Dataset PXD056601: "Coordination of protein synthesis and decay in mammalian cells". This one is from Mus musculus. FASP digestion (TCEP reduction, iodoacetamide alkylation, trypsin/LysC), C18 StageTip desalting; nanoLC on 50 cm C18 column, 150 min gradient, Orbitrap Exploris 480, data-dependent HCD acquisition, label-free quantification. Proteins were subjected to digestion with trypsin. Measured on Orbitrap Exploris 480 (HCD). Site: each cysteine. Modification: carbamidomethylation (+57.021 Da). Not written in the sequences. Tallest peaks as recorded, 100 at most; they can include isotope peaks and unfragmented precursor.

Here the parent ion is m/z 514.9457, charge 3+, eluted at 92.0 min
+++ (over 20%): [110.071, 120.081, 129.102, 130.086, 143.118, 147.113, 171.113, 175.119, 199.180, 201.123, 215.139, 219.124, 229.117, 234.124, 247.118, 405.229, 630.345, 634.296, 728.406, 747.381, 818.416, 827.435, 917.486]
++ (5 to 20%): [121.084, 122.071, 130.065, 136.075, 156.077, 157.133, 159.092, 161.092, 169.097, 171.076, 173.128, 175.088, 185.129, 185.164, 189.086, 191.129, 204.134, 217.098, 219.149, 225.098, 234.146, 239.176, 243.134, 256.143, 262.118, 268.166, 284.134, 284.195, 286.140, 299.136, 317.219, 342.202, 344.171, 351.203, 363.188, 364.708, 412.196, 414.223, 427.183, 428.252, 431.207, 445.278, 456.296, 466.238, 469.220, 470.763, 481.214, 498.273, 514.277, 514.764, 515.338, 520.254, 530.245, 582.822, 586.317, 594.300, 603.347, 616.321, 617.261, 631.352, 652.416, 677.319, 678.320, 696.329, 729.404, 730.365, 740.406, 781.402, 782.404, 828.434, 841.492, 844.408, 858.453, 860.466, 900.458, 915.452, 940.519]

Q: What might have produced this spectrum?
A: NFVELISHQQLSK
Assignment confidence: 99%

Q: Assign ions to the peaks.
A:
  110.071 imm(H)
  120.081 imm(F)
  121.084 imm(F) 13C
  129.102 y1-H2O
  130.086 y1-NH3
  147.113 y1
  234.124 a2
  234.146 y2
  262.118 b2
  342.202 int. VEL
  414.223 y7^2
  466.238 int. ISHQ
  470.763 y8^2
  481.214 int. SHQQ
  582.822 y10-H2O^2
  586.317 y5-NH3
  603.347 y5
  740.406 y6
  827.435 y7
  828.434 y7 13C
  940.519 y8
Probable second peptide in the scan: TSLPWQGLK/2 at m/z 515.29, with b2 189.086, y3 317.219, y4 445.278, y5 631.352, y6 728.406, y7 841.492